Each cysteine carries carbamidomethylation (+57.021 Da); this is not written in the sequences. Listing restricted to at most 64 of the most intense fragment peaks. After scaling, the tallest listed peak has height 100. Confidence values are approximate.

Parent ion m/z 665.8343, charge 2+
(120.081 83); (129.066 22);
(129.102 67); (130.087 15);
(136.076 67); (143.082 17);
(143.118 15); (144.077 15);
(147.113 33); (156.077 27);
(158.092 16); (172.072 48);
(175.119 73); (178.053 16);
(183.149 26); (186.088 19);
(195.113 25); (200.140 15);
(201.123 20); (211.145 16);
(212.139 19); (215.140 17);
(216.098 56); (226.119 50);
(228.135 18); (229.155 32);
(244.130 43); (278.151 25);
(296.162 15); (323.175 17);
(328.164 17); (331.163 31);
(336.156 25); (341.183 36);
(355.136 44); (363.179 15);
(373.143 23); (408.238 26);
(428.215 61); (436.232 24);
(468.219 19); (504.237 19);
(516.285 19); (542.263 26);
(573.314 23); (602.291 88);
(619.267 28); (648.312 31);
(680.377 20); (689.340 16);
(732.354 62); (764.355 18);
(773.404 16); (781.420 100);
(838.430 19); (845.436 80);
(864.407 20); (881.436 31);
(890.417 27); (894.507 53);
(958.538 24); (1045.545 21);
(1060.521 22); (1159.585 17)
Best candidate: (+43.01)-GANSLILDEAER
P(correct): 85%
Could also be: none of these, 15%
Mods: carbamylation on the N-terminus; Chemical formula: C54H91N17O22; Calculated monoisotopic mass: 1329.6525 Da; Cleavages seen: 8 of 11; Protein match: T-complex protein 1 subunit delta (CCT4, A0ABP0BR69); Position in protein: 405-416; Observed mass: 1329.654 Da; Order taken from the database: G1-A2, E9-E11
Matched peaks: 144.077 is a2 | 158.092 is y1-NH3 | 172.072 is b2 | 175.119 is y1 | 355.136 is b4-H2O | 373.143 is b4 | 468.219 is b5-H2O | 504.237 is y4 | 619.267 is y5 | 732.354 is y6 | 845.436 is y7 | 958.538 is y8 | 1045.545 is y9 | 1159.585 is y10

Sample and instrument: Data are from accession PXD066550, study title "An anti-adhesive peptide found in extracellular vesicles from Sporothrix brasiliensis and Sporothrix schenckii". Sample source (organism): Sporothrix sp. Digested with trypsin. Instrument and fragmentation method: Orbitrap Exploris 480, HCD.